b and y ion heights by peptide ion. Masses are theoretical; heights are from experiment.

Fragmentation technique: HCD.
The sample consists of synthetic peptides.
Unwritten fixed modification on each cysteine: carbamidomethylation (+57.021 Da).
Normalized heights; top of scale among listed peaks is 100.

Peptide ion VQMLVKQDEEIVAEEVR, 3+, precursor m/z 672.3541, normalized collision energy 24
175.119 / 5.00 y1;
228.134 / 60.99 b2;
274.187 / 12.00 y2;
302.158 / 2.00 y5++;
351.693 / 11.00 y6++;
359.175 / 13.00 b3;
403.230 / 8.00 y3;
408.235 / 5.00 y7++;
471.758 / 2.00 b8++;
472.259 / 12.00 b4;
472.756 / 1.00 y8++;
532.273 / 35.01 y4;
536.279 / 6.00 b9++;
537.277 / 2.00 y9++;
571.327 / 14.00 b5;
600.800 / 45.00 b10++;
603.310 / 100.00 y5;
657.342 / 23.00 b11++;
702.378 / 89.01 y6;
706.876 / 6.00 b12++;
722.868 / 17.00 y12++;
742.395 / 2.00 b13++;
772.402 / 17.00 y13++;
815.462 / 20.00 y7;
827.481 / 2.00 b7;
828.944 / 20.00 y14++;
871.438 / 2.00 b15++;
894.464 / 87.01 y15++;
942.508 / 3.00 b8;
944.505 / 9.00 y8;
958.493 / 4.00 y16++;
1071.550 / 4.00 b9;
1073.547 / 3.00 y9;
1188.574 / 4.00 y10;
1200.593 / 29.00 b10;
1313.677 / 8.00 b11;
1316.633 / 4.00 y11

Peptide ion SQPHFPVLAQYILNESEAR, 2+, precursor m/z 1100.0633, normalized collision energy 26
175.119 / 4.00 y1;
216.098 / 3.00 b2;
246.156 / 3.00 y2;
450.210 / 14.00 b4;
462.231 / 3.00 y4;
597.278 / 50.00 b5;
705.316 / 3.00 y6;
793.399 / 4.00 b7;
818.400 / 3.00 y7;
875.462 / 5.00 y15++;
906.483 / 4.00 b8;
931.484 / 2.00 y8;
943.992 / 1.00 y16++;
977.520 / 3.00 b9;
992.518 / 100.00 y17++;
1094.548 / 4.00 y9;
1105.579 / 3.00 b10;
1222.606 / 3.00 y10;
1293.643 / 7.00 y11;
1406.727 / 4.00 y12;
1602.849 / 37.99 y14;
1749.917 / 4.00 y15

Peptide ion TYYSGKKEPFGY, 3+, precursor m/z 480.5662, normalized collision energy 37
182.081 / 100.00 y1;
239.103 / 60.99 y2;
265.118 / 28.00 b2;
386.171 / 13.00 y3;
428.182 / 1.00 b3;
434.732 / 2.00 y7++;
463.243 / 14.00 y8++;
483.224 / 41.99 y4;
506.759 / 50.98 y9++;
588.290 / 37.01 y10++;
601.298 / 2.00 b10++;
612.266 / 5.00 y5;
669.822 / 8.00 y11++;
740.361 / 21.00 y6;
868.456 / 6.00 y7;
925.478 / 22.00 y8;
957.468 / 3.00 b8;
1012.510 / 29.00 y9;
1175.573 / 3.00 y10

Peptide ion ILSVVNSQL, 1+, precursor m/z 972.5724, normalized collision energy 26
227.175 / 24.44 b2;
260.160 / 26.66 y2;
314.207 / 27.78 b3;
347.193 / 28.88 y3;
413.276 / 72.22 b4;
461.235 / 84.42 y4;
512.344 / 100.00 b5;
560.304 / 95.56 y5;
626.387 / 74.46 b6;
659.372 / 20.00 y6;
713.419 / 70.02 b7;
746.404 / 37.77 y7;
841.478 / 75.54 b8;
859.488 / 10.00 y8

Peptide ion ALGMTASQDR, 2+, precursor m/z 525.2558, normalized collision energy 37
175.119 / 24.00 y1;
185.128 / 27.00 b2;
242.150 / 39.99 b3;
290.146 / 2.00 y2;
418.204 / 4.00 y3;
505.237 / 24.00 y4;
576.274 / 33.01 y5;
677.321 / 66.02 y6;
808.362 / 14.00 y7;
865.383 / 100.00 y8

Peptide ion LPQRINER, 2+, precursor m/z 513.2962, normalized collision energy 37
175.119 / 100.00 y1;
211.144 / 10.00 b2;
304.162 / 8.00 y2;
344.198 / 10.00 y5++;
408.228 / 8.00 y6++;
418.204 / 18.01 y3;
456.754 / 83.98 y7++;
495.304 / 16.00 b4;
531.289 / 37.99 y4;
608.388 / 4.00 b5;
687.390 / 6.00 y5;
722.431 / 12.00 b6;
851.473 / 36.01 b7;
912.501 / 2.00 y7

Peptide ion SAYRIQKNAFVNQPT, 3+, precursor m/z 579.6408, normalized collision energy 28
120.066 / 8.00 y1;
159.076 / 6.00 b2;
217.118 / 100.00 y2;
478.241 / 5.00 b4;
481.264 / 4.00 b8++;
516.783 / 4.00 b9++;
558.288 / 3.00 y5;
590.317 / 6.00 b10++;
591.325 / 5.00 b5;
630.341 / 2.00 y11++;
639.851 / 7.00 b11++;
696.873 / 11.00 b12++;
719.383 / 13.00 b6;
760.902 / 28.00 b13++;
809.428 / 1.00 b14++;
847.478 / 3.00 b7;
961.521 / 2.00 b8

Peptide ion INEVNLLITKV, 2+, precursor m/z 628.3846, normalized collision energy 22
118.086 / 4.00 y1;
228.134 / 97.02 b2;
246.181 / 54.00 y2;
347.229 / 93.02 y3;
357.177 / 68.99 b3;
456.245 / 35.01 b4;
460.313 / 64.01 y4;
514.821 / 5.00 y9++;
569.845 / 45.00 b10++;
571.843 / 15.00 y10++;
573.397 / 36.01 y5;
683.372 / 26.00 b6;
686.481 / 20.00 y6;
796.456 / 32.01 b7;
800.524 / 95.02 y7;
899.592 / 62.99 y8;
909.540 / 39.99 b8;
1010.588 / 36.01 b9;
1028.635 / 100.00 y9;
1142.678 / 24.00 y10